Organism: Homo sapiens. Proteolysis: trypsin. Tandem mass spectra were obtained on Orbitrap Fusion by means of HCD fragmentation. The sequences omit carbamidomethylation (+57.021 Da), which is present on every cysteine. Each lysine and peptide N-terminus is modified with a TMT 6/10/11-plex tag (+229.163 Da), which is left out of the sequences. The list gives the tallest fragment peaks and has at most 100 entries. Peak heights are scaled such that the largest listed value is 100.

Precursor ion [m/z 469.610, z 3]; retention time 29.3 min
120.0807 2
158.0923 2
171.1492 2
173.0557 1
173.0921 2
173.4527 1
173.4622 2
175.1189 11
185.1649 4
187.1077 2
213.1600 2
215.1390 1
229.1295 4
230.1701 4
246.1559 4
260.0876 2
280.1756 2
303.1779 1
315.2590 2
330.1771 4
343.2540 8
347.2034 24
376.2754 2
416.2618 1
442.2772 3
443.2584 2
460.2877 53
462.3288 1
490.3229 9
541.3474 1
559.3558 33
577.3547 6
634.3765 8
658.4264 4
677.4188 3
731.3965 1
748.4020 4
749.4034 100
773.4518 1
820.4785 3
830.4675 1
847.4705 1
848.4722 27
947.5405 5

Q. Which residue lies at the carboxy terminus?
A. Arginine, i.e. R.

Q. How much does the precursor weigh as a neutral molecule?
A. Multiplying (m/z − 1.00728) by 3 gives a neutral mass of 1405.808 Da.

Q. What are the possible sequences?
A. LFSGDVVLTAR [confident]

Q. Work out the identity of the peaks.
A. y1 +R at 175.1189, y2 +A at 246.1559, y3 +T at 347.2034, y4 +L at 460.2877, y5 +V at 559.3558, y6 +V at 658.4264, y7 +D at 773.4518, y8 +G at 830.4675, b1 +L at 343.2540, b2 +F at 490.3229, b3 +S at 577.3547, b4 +G at 634.3765, b5 +D at 749.4034, b6 +V at 848.4722, b7 +V at 947.5405, y1-NH3 at 158.0923, y2-NH3 at 229.1295, y3-NH3 at 330.1771, y4-H2O at 442.2772, y4-NH3 at 443.2584, y5-H2O at 541.3474, b5-H2O at 731.3965, a1 at 315.2590, a2 at 462.3288, a6 at 820.4785, int GD at 173.0557, int TA at 173.0921, int VL-CO at 185.1649, int VL at 213.1600, int LT at 215.1390, int SGD at 260.0876, imm F at 120.0807, cleaved tag at 230.1701

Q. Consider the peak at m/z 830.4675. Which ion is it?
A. It is y8 at m/z 830.4675: the last 8 residues (GDVVLTAR), charge 1+.